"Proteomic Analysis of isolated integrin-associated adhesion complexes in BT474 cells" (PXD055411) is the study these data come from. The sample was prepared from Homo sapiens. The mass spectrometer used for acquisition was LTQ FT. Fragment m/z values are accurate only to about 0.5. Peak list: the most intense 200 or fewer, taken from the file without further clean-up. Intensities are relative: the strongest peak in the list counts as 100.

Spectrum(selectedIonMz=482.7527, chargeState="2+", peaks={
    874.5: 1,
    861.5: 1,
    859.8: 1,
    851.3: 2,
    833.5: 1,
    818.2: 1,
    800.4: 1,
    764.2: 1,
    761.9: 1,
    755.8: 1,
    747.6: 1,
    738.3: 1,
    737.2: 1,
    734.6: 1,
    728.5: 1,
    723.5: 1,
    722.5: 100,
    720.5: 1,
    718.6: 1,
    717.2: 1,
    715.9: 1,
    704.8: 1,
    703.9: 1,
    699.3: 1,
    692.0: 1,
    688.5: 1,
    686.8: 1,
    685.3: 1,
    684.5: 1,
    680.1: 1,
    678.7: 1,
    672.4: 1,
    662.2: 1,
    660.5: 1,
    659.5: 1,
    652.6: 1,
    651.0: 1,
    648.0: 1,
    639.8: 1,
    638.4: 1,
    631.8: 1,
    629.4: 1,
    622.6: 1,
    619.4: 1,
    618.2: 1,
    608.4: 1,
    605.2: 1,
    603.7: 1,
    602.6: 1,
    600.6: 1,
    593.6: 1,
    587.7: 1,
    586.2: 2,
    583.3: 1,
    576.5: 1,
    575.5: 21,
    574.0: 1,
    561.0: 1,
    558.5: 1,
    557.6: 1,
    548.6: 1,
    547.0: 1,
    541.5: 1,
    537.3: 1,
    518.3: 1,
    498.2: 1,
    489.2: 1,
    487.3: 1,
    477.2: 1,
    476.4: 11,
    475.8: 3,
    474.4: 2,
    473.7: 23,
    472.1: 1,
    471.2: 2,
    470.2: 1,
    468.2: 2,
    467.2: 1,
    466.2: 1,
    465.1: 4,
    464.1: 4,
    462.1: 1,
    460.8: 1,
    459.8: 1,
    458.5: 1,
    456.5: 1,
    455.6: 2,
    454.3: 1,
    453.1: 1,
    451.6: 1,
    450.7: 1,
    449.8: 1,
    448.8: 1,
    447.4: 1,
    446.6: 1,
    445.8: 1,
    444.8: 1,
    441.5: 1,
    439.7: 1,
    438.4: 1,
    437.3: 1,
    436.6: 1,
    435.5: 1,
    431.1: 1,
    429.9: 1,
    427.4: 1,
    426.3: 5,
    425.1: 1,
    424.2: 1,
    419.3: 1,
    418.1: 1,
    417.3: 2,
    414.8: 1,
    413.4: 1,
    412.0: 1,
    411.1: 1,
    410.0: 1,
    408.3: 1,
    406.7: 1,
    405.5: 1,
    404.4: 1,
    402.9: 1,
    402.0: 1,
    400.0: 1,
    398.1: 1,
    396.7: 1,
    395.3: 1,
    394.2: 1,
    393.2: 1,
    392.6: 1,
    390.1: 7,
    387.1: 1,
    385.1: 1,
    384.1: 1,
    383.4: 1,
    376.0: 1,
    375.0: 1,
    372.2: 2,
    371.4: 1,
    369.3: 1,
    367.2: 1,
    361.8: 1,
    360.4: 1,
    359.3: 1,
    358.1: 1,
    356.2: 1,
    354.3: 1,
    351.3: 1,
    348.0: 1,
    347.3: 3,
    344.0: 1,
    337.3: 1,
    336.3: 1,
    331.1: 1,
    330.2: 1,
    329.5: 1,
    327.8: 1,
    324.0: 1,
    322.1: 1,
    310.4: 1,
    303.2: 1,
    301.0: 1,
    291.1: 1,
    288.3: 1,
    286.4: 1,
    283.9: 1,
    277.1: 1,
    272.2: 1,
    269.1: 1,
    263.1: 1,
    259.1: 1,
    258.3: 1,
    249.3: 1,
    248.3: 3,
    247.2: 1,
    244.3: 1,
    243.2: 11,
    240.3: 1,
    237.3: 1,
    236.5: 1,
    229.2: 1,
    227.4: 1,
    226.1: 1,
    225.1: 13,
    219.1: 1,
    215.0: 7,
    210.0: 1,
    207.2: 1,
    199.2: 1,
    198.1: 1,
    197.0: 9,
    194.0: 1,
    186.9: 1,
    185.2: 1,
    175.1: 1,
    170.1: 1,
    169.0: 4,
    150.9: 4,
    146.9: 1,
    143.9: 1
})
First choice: no reliable match